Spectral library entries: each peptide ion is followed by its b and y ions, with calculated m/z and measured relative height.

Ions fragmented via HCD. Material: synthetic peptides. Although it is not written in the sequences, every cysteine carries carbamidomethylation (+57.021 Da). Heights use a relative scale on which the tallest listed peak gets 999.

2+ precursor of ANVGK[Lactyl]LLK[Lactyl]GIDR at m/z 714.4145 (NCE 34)
175.119 256 y1
186.087 698 b2
285.156 97 b3
290.146 110 y2
342.177 54 b4
403.230 40 y3
460.251 487 y4
542.293 70 b5
543.830 20 y8++
621.874 18 y10++
655.377 50 b6
660.367 441 y5
768.461 22 b7
773.452 570 y6
886.536 811 y7
1086.652 227 y8
1143.673 999 y9
1242.742 157 y10

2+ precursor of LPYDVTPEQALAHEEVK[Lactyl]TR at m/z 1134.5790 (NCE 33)
175.119 999 y1
211.144 323 b2
476.283 209 y3
489.234 566 b4
575.351 207 y4
588.303 181 b5
613.330 178 y10++
689.350 217 b6
704.394 250 y5
790.407 291 y13++
833.436 227 y6
970.495 430 y7
1041.532 442 y8
1225.654 225 y10
1579.807 936 y13
1680.855 178 y14

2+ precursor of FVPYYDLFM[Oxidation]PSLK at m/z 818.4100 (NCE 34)
147.113 222 y1
247.144 137 b2
260.197 109 y2
347.229 99 y3
444.282 999 y4
591.317 242 y5
695.342 118 y11++
738.385 340 y6
785.350 41 b6
851.470 229 y7
966.496 435 y8
1129.560 746 y9
1292.623 329 y10
1389.676 164 y11

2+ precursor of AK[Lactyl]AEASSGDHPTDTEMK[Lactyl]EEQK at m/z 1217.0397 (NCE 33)
147.113 157 y1
272.160 764 b2
275.171 307 y2
343.198 483 b3
404.214 249 y3
472.240 310 b4
533.257 349 y4
733.373 265 y5
864.413 243 y6
889.390 148 b9
1026.449 524 b10
1094.503 347 y8
1209.530 157 y9
1339.576 204 b13
1407.631 999 y11
1569.666 239 b15
1700.707 195 b16

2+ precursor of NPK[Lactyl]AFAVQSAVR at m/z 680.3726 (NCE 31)
175.119 751 y1
212.103 133 b2
274.187 46 y2
345.224 59 y3
412.219 430 b3
432.257 183 y4
439.248 26 y8++
483.256 153 b4
560.315 387 y5
574.825 96 y10++
623.351 438 y11++
630.325 77 b5
659.383 507 y6
730.421 479 y7
800.430 13 b7
877.489 706 y8
948.526 999 y9
1015.521 32 b9
1086.558 5 b10
1148.642 166 y10

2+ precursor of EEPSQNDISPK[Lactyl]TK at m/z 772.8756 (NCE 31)
147.113 538 y1
248.160 178 y2
259.092 280 b2
356.145 162 b3
430.740 13 y7++
443.177 41 b4
545.329 358 y4
632.361 694 y5
643.833 999 y11++
685.279 145 b6
745.445 82 y6
860.472 194 y7
913.390 4 b8
974.515 306 y8
1102.574 84 y9
1189.606 165 y10
1286.659 60 y11

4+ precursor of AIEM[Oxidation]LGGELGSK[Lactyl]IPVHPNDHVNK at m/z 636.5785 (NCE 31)
131.081 24 y2++
147.113 632 y1
185.128 415 b2
261.156 441 y2
314.171 320 b3
360.224 12 y3
363.680 28 y6++
386.200 84 y10+++
461.206 137 b4
480.736 344 y8++
497.283 361 y4
519.611 88 y13+++
574.291 225 b5
578.797 747 y10++
612.310 15 y5
635.339 999 y11++
637.818 36 b12++
638.334 30 y17+++
688.333 164 b7
694.361 14 b13++
695.036 61 y19+++
726.353 34 y6
735.397 297 y12++
778.913 250 y13++
817.376 819 b8
823.406 776 y7
863.965 62 y15++
930.460 43 b9
960.465 194 y8
966.498 132 b18++
985.508 68 y18++
987.482 57 b10
1156.586 741 y10
1274.630 30 b12

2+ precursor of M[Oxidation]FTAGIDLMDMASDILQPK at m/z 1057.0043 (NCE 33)
147.113 117 y1
244.166 757 y2
295.111 999 b2
372.224 142 y3
396.159 373 b3
467.196 69 b4
485.308 193 y4
524.217 147 b5
598.392 185 y5
637.301 54 b6
713.419 112 y6
752.328 92 b7
800.451 212 y7
865.412 22 b8
871.488 171 y8
1002.529 182 y9
1111.480 28 b10
1117.556 303 y10
1248.596 306 y11
1361.680 158 y12
1476.707 361 y13
1515.616 19 b14
1589.791 66 y14
1646.813 180 y15
1717.850 134 y16
1818.898 54 y17

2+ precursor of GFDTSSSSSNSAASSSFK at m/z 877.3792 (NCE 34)
147.113 229 y1
205.097 659 b2
294.181 176 y2
320.124 457 b3
381.213 275 y3
421.172 182 b4
468.245 502 y4
508.204 72 b5
555.277 758 y5
626.314 571 y6
697.352 418 y7
784.384 411 y8
898.427 448 y9
985.458 520 y10
1072.491 769 y11
1159.523 751 y12
1246.555 999 y13
1333.587 728 y14
1434.634 172 y15

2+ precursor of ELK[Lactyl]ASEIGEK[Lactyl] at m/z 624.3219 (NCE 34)
243.134 73 b2
405.198 112 y3
443.250 46 b3
503.259 20 y8++
514.287 11 b4
601.319 50 b5
647.325 291 y5
730.362 45 b6
843.446 12 b7
900.467 10 b8
1005.510 999 y8
1118.594 157 y9

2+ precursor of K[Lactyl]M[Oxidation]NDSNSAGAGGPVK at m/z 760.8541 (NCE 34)
147.113 83 y1
246.181 19 y2
343.234 206 y3
348.159 339 b2
400.255 174 y4
457.277 378 y5
462.202 71 b3
528.314 137 y6
577.229 88 b4
585.336 455 y7
656.373 228 y8
743.405 351 y9
857.448 243 y10
944.480 414 y11
1059.506 287 y12
1173.549 999 y13
1320.585 148 y14

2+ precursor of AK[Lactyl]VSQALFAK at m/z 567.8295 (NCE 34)
147.113 205 y1
218.150 186 y2
272.160 999 b2
339.203 274 y6++
365.218 336 y3
371.229 103 b3
458.261 22 b4
478.302 130 y4
532.311 35 y9++
549.340 144 y5
657.357 45 b6
677.398 89 y6
764.430 834 y7
863.499 949 y8

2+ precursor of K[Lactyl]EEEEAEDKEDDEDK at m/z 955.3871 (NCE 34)
147.113 194 y1
262.140 386 y2
330.166 999 b2
459.209 756 b3
621.236 338 y5
878.374 390 y7
993.401 312 y8
1193.480 448 y10
1322.523 370 y11

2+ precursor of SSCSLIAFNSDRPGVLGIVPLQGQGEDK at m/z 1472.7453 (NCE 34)
147.113 55 y1
262.140 113 y2
422.134 88 b4
448.204 267 y4
535.218 92 b5
633.284 485 y6
648.302 87 b6
761.342 89 y7
874.427 87 y8
971.479 999 y9
1070.548 103 y10
1704.837 85 b16
1974.011 133 b19